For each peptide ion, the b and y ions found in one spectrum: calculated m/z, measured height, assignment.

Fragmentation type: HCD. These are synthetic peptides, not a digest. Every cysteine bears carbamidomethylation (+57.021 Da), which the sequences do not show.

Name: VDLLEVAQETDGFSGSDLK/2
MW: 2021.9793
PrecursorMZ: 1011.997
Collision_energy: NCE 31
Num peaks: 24
147.113 10 y1
215.103 19 b2
260.197 15 y2
328.187 100 b3
375.224 8 y3
441.271 28 b4
462.256 9 y4
519.277 24 y5
570.313 60 b5
606.309 42 y6
669.382 17 b6
740.419 8 b7
753.378 10 y7
810.399 53 y8
868.477 4 b8
925.426 21 y9
997.520 5 b9
1026.474 44 y10
1155.516 37 y11
1283.575 33 y12
1354.612 80 y13
1453.681 37 y14
1582.723 19 y15
1695.807 2 y16

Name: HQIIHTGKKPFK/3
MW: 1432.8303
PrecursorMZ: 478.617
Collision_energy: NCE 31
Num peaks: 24
147.113 73 y1
266.125 57 b2
294.181 13 y2
315.180 81 b5(2+)
365.703 24 b6(2+)
379.209 41 b3
391.234 59 y3
403.250 38 y7(2+)
458.262 20 b8(2+)
471.780 21 y8(2+)
492.293 100 b4
519.329 23 y4
522.309 16 b9(2+)
528.322 20 y9(2+)
570.835 6 b10(2+)
584.864 36 y10(2+)
629.352 20 b5
644.370 42 b11(2+)
647.424 7 y5
648.893 48 y11(2+)
704.445 39 y6
805.493 64 y7
942.552 12 y8
1043.611 7 b9

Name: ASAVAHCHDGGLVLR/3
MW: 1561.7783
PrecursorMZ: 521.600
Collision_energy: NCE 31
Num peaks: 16
159.076 30 b2
175.119 14 y1
230.114 12 b3
329.182 10 b4
387.271 10 y3
503.712 7 b10(2+)
513.761 28 y9(2+)
582.291 55 y10(2+)
614.398 35 y6
617.809 100 y11(2+)
667.343 67 y12(2+)
702.862 88 y13(2+)
729.425 22 y7
746.378 53 y14(2+)
866.484 15 y8
1026.515 18 y9

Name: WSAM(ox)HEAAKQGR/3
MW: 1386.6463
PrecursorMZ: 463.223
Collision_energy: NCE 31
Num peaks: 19
175.119 35 y1
180.603 2 y3(2+)
232.140 26 y2
244.651 11 y4(2+)
274.119 8 b2
280.169 7 y5(2+)
315.129 3 b5(2+)
315.688 17 y6(2+)
360.199 81 y3
380.209 9 y7(2+)
448.738 65 y8(2+)
488.294 41 y4
522.256 22 y9(2+)
557.775 41 y10(2+)
559.331 26 y5
601.291 100 y11(2+)
630.368 54 y6
759.411 37 y7
896.470 13 y8

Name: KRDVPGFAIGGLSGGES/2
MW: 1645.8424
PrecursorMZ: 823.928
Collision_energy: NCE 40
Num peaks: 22
106.050 19 y1
235.092 8 y2
285.203 19 b2
349.135 8 y4
400.230 100 b3
436.167 9 y5
436.243 52 b8(2+)
492.785 7 b9(2+)
499.299 50 b4
521.296 11 b10(2+)
549.251 4 y6
549.806 13 b11(2+)
596.352 8 b5
653.373 20 b6
663.294 3 y8
771.407 5 b16(2+)
800.441 35 b7
871.478 89 b8
984.562 24 b9
1041.584 17 b10
1098.605 60 b11
1211.690 8 b12

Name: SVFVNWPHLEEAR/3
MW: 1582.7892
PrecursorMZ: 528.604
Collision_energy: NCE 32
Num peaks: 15
175.119 8 y1
187.108 22 b2
246.156 14 y2
377.696 20 y6(2+)
426.222 37 y7(2+)
504.241 8 y4
519.262 15 y8(2+)
576.283 23 y9(2+)
617.325 15 y5
625.817 16 y10(2+)
699.352 24 y11(2+)
754.384 15 y6
851.437 100 y7
1037.516 14 y8
1151.559 9 y9

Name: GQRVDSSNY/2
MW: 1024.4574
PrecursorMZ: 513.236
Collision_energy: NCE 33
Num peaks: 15
182.081 63 y1
186.087 6 b2
278.646 3 b5(2+)
296.124 13 y2
322.162 3 b6(2+)
342.188 19 b3
365.678 2 b7(2+)
383.156 1 y3
422.699 1 b8(2+)
441.257 12 b4
556.284 65 b5
643.316 38 b6
730.348 51 b7
840.385 5 y7
844.391 100 b8

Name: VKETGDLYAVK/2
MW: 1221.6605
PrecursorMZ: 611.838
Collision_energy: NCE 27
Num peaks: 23
147.113 11 y1
228.171 35 b2
246.181 6 y2
258.145 1 b5(2+)
317.218 7 y3
357.213 16 b3
453.732 1 b8(2+)
458.261 3 b4
480.282 4 y4
489.251 1 b9(2+)
515.282 1 b5
562.303 69 y10(2+)
593.366 9 y5
630.309 3 b6
708.393 3 y6
743.393 2 b7
765.414 14 y7
866.462 36 y8
906.457 2 b8
977.494 20 b9
995.504 100 y9
1076.562 7 b10
1123.599 2 y10